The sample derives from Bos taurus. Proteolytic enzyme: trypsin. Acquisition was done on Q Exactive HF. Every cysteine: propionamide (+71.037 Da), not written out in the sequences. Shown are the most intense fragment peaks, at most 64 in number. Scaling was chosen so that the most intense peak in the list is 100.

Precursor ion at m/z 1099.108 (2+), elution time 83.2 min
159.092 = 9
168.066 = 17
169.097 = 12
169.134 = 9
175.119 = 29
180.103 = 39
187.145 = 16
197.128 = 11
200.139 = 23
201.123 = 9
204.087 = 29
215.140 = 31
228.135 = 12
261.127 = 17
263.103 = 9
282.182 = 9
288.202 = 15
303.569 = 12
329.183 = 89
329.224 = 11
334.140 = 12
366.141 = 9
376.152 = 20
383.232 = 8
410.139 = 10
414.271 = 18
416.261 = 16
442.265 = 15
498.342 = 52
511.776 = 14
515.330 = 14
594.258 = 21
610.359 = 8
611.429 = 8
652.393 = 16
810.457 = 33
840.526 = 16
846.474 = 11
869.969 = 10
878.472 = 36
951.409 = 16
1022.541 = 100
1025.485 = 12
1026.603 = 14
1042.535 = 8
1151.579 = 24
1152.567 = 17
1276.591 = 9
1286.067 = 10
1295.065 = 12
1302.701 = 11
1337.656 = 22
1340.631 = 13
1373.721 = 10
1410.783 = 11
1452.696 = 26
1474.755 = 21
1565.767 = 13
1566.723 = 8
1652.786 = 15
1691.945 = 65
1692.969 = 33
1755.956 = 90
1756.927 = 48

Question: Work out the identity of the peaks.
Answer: 175.119 [y1 +R]; 288.202 [y2 +L]; 498.342 [y4 +PL]; 611.429 [y5 +L]; 840.526 [y7 +TQ]; 1026.603 [y8 +W]; 1302.701 [y10 +M[+15.9949]E]; 1373.721 [y11 +A]; 1474.755 [y12 +T]; 1755.956 [y15 +PAL]; 878.472 [y15(2+)]; 215.140 [b2 +TL]; 329.183 [b3 +N]; 442.265 [b4 +I]; 610.359 [b6 +PA]; 1410.783 [y12-CH4SO]; 1691.945 [y15-CH4SO]; 846.474 [y15-CH4SO(2+)]; 869.969 [y15-NH3(2+)]; 197.128 [b2-H2O]; 1340.631 [b12-NH3]; 187.145 [a2]; 414.271 [a4]; 282.182 [int IPA]; 383.232 [int PALT]; 159.092 [imm. W]

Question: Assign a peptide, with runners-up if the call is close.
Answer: TLNIPALTAM[+15.9949]EWTQLPLLR
How sure: high
Other candidates: none in contention

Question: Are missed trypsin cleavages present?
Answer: None present.